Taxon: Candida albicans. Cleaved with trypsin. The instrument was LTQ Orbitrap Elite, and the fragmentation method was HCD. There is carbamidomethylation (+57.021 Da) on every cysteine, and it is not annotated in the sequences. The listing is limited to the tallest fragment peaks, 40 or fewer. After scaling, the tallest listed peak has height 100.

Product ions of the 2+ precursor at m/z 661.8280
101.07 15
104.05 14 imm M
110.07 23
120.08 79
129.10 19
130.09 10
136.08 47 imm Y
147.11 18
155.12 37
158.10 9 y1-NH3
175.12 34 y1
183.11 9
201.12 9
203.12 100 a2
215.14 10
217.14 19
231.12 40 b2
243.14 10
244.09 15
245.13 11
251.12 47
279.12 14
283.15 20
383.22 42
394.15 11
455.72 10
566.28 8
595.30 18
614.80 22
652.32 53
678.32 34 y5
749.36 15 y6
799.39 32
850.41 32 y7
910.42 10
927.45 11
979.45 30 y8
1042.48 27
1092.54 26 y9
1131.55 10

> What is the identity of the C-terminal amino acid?
R, that is, arginine.

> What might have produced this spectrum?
{"VMIETAPNYER": "99%"}
Probably mixed in: FMDQFGPDHAR/2 at m/z 660.80, with b2 279.12, y3 383.22, b3 394.15, y5 595.30, y6 652.32, y7 799.39, y8 927.45, y9 1042.48